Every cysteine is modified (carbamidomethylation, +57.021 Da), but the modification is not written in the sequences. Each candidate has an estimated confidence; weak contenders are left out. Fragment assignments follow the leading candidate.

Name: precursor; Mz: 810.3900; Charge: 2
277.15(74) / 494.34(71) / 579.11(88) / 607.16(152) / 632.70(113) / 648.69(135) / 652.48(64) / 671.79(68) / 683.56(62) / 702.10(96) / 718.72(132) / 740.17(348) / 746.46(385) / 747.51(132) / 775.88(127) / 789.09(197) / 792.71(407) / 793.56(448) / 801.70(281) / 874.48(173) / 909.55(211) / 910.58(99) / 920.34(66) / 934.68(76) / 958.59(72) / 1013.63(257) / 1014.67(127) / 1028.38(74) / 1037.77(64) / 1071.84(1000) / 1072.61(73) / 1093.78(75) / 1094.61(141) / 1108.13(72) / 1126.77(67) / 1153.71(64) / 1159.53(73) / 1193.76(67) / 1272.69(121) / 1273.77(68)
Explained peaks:
746.46 → y7
909.55 → y8
1037.77 → y9
740.17 → y12^2
874.48 → b6
1028.38 → b8
579.11 → b9^2
652.48 → b10^2
702.10 → b11^2
277.15 → a2
801.70 → precursor-H2O^2
747.51 → y7 iso1
910.58 → y8 iso1
Suggested sequence: [Delta:H(2)C(2)]-DYYDKYPGQFVAK 70%
Neutral mass: 1618.765 Da

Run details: The sample was prepared from Staphylococcus aureus subsp. aureus str. Newman. Conditions of this sample: strain: Newman; material: cells; medium: chemically defined medium without methionine; treatment: methionine addition after methionine deprivation; dose: 10 mM methionine. The proteins had been digested by trypsin. Fragments were measured at unit resolution, so match them within 0.5 m/z.